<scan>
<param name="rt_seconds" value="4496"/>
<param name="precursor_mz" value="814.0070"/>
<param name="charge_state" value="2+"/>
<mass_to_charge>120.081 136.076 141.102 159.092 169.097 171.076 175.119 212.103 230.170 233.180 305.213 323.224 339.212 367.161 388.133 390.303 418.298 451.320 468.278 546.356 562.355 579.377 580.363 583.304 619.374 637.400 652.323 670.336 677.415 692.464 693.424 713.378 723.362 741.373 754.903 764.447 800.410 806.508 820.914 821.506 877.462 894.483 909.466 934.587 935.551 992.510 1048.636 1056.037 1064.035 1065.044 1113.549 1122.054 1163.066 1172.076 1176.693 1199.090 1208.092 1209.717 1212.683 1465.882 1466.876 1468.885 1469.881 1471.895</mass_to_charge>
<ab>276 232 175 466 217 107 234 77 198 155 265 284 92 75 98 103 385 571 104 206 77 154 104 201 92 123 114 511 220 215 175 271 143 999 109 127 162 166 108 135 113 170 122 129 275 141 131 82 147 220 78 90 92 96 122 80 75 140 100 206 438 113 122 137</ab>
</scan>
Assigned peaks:
451.320	y1
579.377	y2
692.464	y3
821.506	y4
934.587	y5
1209.717	y7
418.298	b1
546.356	b2
693.424	b3
806.508	b4
935.551	b5
1048.636	b6
1176.693	b7
562.355	y2-NH3
390.303	a1
120.081	imm(F)
305.213	cleaved tag
Interpretation: (tmtpro)-LQFLELQK(tmtpro)
P(correct): 99%
Modifications: a TMTpro tag on the N-terminus and a TMTpro tag on K8
Explained intensity: 30%
Cleavages seen: 7 of 7
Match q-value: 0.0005
From protein: RAD50-interacting protein 1 (Rint1, Q8BZ36)
Position in protein: 503-510
Species: Mus musculus

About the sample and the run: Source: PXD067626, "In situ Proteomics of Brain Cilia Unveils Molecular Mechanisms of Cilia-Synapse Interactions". The sample was taken from Mus musculus. Conditions of this sample: extract: streptavidin-enriched biotinylated proteins; fraction: fraction 10. Peptides were produced with trypsin as the protease. Fragmentation by HCD.